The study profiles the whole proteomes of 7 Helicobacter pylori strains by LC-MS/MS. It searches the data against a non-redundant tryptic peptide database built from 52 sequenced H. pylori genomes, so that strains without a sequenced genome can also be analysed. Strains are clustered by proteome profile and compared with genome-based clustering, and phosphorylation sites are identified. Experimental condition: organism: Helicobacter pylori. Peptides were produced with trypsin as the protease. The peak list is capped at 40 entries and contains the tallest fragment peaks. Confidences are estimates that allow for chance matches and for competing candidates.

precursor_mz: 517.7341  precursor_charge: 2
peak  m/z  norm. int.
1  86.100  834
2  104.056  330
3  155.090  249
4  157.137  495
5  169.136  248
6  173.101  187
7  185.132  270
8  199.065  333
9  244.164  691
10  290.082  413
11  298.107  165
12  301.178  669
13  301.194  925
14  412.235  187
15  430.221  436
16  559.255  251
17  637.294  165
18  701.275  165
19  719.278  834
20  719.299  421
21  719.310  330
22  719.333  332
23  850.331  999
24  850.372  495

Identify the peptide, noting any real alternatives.
ALMC[+57.0215]EEGPK - 0.99

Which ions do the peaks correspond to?
ion	m/z
a2	157.14
b2	185.13
y2	244.16
y4	430.22
y6-H2O	701.28
y6	719.30
y7	850.33